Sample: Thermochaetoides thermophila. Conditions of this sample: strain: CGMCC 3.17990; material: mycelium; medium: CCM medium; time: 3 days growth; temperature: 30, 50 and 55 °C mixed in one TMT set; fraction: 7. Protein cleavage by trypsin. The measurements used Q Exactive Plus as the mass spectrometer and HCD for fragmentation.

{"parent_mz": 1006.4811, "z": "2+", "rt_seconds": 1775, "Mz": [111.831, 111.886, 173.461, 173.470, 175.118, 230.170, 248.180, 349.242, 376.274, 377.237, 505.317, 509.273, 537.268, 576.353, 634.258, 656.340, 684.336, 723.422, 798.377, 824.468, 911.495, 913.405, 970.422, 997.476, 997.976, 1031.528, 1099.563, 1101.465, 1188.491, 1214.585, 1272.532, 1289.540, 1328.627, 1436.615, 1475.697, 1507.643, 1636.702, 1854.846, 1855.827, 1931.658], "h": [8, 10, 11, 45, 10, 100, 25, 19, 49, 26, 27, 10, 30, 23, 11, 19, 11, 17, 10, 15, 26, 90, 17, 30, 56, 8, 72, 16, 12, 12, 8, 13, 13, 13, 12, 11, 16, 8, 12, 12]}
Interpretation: [TMT6plex]-FC[Carbamidomethyl]FNN[Deamidated]GMSTFAEK[TMT6plex]
Chance of being right: 0.99
Elemental formula: C84[13C]8H136N18[15N]2O26S2
Calculated monoisotopic mass: 2010.9585 Da
Precursor mass error: -5.4 ppm
Intensity explained: 82%
Backbone bonds with an ion: 12 of 12
From protein: GOLD domain-containing protein (CTHT_0061170, G0SF86)
Protein positions: 95-107
Precursor neutral mass: 2010.948 Da
Interpreted peaks: 230.170 is intact tag, 349.242 is a1, 376.274 is y1, 377.237 is b1, 505.317 is y2, 509.273 is a2, 537.268 is b2, 576.353 is y3, 656.340 is a3, 684.336 is b3, 723.422 is y4, 798.377 is b4, 824.468 is y5, 911.495 is y6, 913.405 is b5, 970.422 is b6, 997.476 is p-H2O²⁺, 997.976 is p-NH3²⁺, 1099.563 is y8, 1101.465 is b7, 1188.491 is b8, 1214.585 is y9, 1289.540 is b9, 1328.627 is y10, 1436.615 is b10, 1475.697 is y11, 1507.643 is b11, 1636.702 is b12